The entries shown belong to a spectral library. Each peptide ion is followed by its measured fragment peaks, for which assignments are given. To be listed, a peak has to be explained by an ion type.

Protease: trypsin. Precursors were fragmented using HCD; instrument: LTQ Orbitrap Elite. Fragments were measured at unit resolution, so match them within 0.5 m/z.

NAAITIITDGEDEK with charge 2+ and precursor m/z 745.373
1304.72 (10) = y12
1234.73 (18) = y11 13C
1233.69 (24) = y11
1121.61 (31) = y10 13C
1120.61 (70) = y10
1102.60 (7) = y10-18
1020.51 (9) = y9 13C
1019.55 (31) = y9
907.45 (16) = y8 13C
906.44 (58) = y8
794.35 (10) = y7 13C
793.29 (38) = y7
692.35 (15) = y6
584.43 (9) = b6
577.28 (32) = y5
566.41 (14) = b6-18
471.30 (17) = b5
453.24 (30) = b5-18
391.18 (21) = y3
370.22 (23) = b4
342.25 (7) = a4
276.15 (31) = y2
257.14 (100) = b3
240.15 (15) = b3-17
239.17 (8) = b3-18
229.07 (19) = a3
186.07 (71) = b2
169.11 (9) = b2-17
158.11 (23) = a2
147.05 (14) = y1
129.09 (13) = y1-18
How sure: firm, 99%

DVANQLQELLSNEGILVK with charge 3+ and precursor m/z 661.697
1215.77 (6) = y11 13C
1214.79 (8) = y11
1086.72 (7) = y10 13C
1085.73 (9) = y10
1012.52 (9) = b9 13C
1011.55 (12) = b9
994.50 (7) = b9-17
973.65 (23) = y9 13C
972.68 (35) = y9
899.45 (16) = b8 13C
898.46 (29) = b8
882.40 (7) = b8-17 13C
881.43 (13) = b8-17
860.53 (45) = y8 13C
859.52 (74) = y8
842.52 (7) = y8-17
773.53 (12) = y7 13C
772.49 (22) = y7
769.49 (9) = b7
752.42 (5) = b7-17
659.45 (5) = y6 13C
658.44 (14) = y6
642.34 (6) = b6 13C
641.39 (13) = b6
624.37 (5) = b6-17
613.35 (6) = a6
530.41 (7) = y5 13C
529.35 (24) = y5
528.24 (13) = b5
511.22 (5) = b5-17
449.92 (12) = b8(2+)
359.27 (17) = y3
286.17 (8) = b3
258.12 (7) = a3
246.18 (9) = y2
215.14 (29) = b2
187.15 (100) = a2
How sure: firm, 99%

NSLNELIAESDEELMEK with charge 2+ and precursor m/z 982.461
1650.74 (11) = y14 13C
1649.85 (16) = y14
1535.83 (6) = y13
1407.74 (14) = y12 13C
1406.72 (25) = y12
1294.66 (35) = y11 13C
1293.64 (58) = y11
1181.60 (35) = y10 13C
1180.58 (100) = y10
1110.57 (10) = y9 13C
1109.52 (24) = y9
1091.50 (5) = y9-18
980.44 (28) = y8
893.53 (5) = y7
778.42 (14) = y6
767.41 (7) = b7-17
766.43 (5) = b7-18
760.47 (6) = y6-18
672.28 (6) = b6 13C
671.34 (14) = b6
654.33 (22) = b6-17
653.29 (8) = b6-18
649.45 (9) = y5
643.31 (7) = a6
558.32 (29) = b5
540.36 (13) = b5-18
520.34 (16) = y4
429.35 (10) = b4
407.12 (16) = y3
315.18 (18) = b3
297.17 (11) = b3-18
276.20 (8) = y2
202.05 (13) = b2
174.08 (6) = a2
How sure: firm, 99%

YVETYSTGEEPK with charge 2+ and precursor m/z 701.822
1240.56 (3) = y11 13C
1239.66 (4) = y11
1141.58 (22) = y10 13C
1140.56 (53) = y10
1122.55 (13) = y10-18
1012.52 (12) = y9 13C
1011.54 (27) = y9
993.52 (3) = y9-18
911.42 (7) = y8 13C
910.46 (19) = y8
748.41 (9) = y7 13C
747.39 (27) = y7
661.34 (3) = y6 13C
660.39 (12) = y6
559.32 (13) = y5
502.27 (3) = y4
476.31 (2) = b4-18 13C
475.32 (5) = b4-18
392.17 (7) = b3
373.24 (4) = y3
355.18 (10) = y3-18
263.11 (29) = b2
244.20 (23) = y2
235.19 (100) = a2
129.13 (3) = y1-18
How sure: firm, 99%

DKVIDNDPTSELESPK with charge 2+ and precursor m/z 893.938
1543.88 (18) = y14
1456.78 (18) = b13
1445.68 (27) = y13 13C
1444.77 (50) = y13
1332.66 (29) = y12 13C
1331.65 (48) = y12
1217.66 (23) = y11 13C
1216.65 (39) = y11
1103.46 (20) = y10 13C
1102.56 (30) = y10
988.52 (32) = y9 13C
987.54 (100) = y9
885.31 (48) = precursor-18(2+)
836.41 (10) = y15(2+)
800.46 (29) = b7
789.39 (9) = y7
668.50 (8) = b6-17
666.62 (10) = y12(2+)
573.37 (18) = y5
571.22 (34) = b5
460.22 (8) = y4
456.32 (31) = b4
343.17 (57) = b3
331.26 (50) = y3
325.27 (19) = b3-18
315.20 (12) = a3
244.14 (75) = b2 or y2
226.09 (21) = b2-18
147.17 (9) = y1
How sure: firm, 99%